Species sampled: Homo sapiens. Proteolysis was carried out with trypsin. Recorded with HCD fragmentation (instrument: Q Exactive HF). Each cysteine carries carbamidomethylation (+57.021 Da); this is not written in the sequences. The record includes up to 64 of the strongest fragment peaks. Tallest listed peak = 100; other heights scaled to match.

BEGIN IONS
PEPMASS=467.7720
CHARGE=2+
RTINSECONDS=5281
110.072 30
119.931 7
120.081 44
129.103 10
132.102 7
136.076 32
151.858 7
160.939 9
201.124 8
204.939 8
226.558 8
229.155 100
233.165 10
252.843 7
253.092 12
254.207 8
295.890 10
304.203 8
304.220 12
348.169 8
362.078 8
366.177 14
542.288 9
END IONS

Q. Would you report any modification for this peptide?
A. No, nothing to report.

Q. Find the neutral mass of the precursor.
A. Multiplying (m/z − 1.00728) by 2 gives a neutral mass of 933.529 Da.

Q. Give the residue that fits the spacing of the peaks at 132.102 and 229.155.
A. Delta = 97.053; match: proline (P) (residue mass 97.053).

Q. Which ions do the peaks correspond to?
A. {"132.10": "y1 +L", "229.16": "y2 +P", "253.09": "b2 +HD", "366.18": "b3 +L", "348.17": "b3-H2O", "110.07": "H immonium"}

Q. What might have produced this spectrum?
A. HDLLVGAPL [near certain, 98%]

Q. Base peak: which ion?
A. m/z 229.155: y2, the last 2 residues (PL), charge 1+.

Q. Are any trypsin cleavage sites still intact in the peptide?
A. None present.

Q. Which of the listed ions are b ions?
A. b2 and b3.